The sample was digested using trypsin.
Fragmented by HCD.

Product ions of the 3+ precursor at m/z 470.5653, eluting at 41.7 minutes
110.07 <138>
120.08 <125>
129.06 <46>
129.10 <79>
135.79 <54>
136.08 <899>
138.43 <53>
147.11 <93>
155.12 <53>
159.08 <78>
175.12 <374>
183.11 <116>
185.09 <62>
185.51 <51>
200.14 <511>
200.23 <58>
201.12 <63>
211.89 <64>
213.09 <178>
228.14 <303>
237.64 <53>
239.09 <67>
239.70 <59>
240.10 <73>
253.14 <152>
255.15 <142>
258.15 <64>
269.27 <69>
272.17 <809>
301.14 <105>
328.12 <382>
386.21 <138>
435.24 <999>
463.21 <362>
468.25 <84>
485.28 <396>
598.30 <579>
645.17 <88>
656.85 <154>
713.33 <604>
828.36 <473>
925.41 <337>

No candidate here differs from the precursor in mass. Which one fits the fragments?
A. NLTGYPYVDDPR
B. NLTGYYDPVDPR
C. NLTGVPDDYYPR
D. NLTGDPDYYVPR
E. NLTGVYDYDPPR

C

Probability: 0.99
Ions assigned: 136.08 imm. Y | 159.08 internal TG | 175.12 y1 | 185.09 internal PD-CO | 200.14 a2 | 213.09 internal PD | 228.14 b2 | 255.15 y2-NH3 | 258.15 internal TGV | 272.17 y2 | 328.12 internal PDD | 386.21 b4 | 435.24 y3 | 463.21 y7^2 | 485.28 b5 | 598.30 y4 | 713.33 y5 | 828.36 y6 | 925.41 y7